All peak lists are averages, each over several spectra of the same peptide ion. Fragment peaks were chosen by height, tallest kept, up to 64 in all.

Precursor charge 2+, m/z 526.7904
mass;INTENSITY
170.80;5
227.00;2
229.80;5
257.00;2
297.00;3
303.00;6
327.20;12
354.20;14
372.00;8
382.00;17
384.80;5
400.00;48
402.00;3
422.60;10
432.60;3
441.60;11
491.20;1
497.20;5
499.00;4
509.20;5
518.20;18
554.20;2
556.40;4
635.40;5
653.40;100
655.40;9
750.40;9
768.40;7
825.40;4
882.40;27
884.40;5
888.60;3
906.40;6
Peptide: GLGGDPGPVGVK (firm, 99%)
Theoretical neutral mass: 1051.5662 Da; Bonds covered: 8 of 11; Stretches of unproven order: G1-L2, P8-V9, G10-V11
Annotation:
* 257.00 = a4
* 303.00 = y3
* 327.20 = y7 2+
* 372.00 = a5
* 382.00 = b5-H2O
* 384.80 = y8 2+
* 400.00 = b5
* 441.60 = y10 2+
* 497.20 = b6
* 554.20 = b7
* 556.40 = y6
* 635.40 = y7-H2O
* 653.40 = y7
* 750.40 = b9
* 768.40 = y8
* 825.40 = y9
* 882.40 = y10
* 888.60 = b11-H2O
* 906.40 = b11

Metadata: Sampled organism(s): Danio rerio. Fragmented by CID. MS2 resolution: low (0.5 m/z tolerance).